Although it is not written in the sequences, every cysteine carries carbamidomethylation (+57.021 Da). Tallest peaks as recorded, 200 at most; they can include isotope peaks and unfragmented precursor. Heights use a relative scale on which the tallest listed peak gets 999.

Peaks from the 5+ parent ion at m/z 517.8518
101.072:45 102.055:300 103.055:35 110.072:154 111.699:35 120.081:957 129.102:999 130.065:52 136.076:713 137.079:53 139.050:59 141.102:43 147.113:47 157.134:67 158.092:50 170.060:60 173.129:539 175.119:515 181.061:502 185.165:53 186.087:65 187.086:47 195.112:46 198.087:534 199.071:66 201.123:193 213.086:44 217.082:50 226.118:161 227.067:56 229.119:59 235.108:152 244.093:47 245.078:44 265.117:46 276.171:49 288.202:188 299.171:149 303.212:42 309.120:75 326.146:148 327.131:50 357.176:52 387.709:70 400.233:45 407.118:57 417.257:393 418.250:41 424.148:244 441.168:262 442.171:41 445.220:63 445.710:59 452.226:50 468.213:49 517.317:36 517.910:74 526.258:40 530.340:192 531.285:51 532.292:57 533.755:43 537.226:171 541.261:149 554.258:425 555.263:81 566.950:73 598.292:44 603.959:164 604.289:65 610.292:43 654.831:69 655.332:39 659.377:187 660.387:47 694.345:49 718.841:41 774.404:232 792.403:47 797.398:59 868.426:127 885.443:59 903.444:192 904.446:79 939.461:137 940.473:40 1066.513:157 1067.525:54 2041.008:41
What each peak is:
* 175.119 = y1
* 303.212 = y2
* 417.257 = y3
* 530.340 = y4
* 659.377 = y5
* 774.404 = y6
* 387.709 = y6++
* 903.444 = y7
* 452.226 = y7++
* 1066.513 = y8
* 533.755 = y8++
* 158.092 = y1-NH3
* 400.233 = y3-NH3
* 885.443 = y7-H2O
* 357.176 = internal-EIN
* 102.055 = immonium E
* 120.081 = immonium F
* 136.076 = immonium Y
* 137.079 = immonium Y isotope
* 904.446 = y7 isotope
* 1067.525 = y8 isotope
Possible peptides: {"[Acetyl]-NMEDLVEDFKKKYEDEINKR": 0.90}
Modified residues: acetylation on the N-terminus
Formula: C112H177N29O39S
Monoisotopic mass: 2584.2479 Da
Cleavages seen: 8 of 19
Protein: Keratin, type II cytoskeletal 3 (KRT3, P12035)
Precursor neutral mass: 2584.223 Da
Residues whose order the peaks leave open: N1-K12

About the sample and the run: Sample species: Homo sapiens. Experimental condition: material: peripheral blood mononuclear cells; treatment: inflammatory stimulation; extract: cytoplasmic protein fraction; method: Q Exactive, shotgun LC-MS/MS. Cleaved with trypsin. Frag. method: HCD.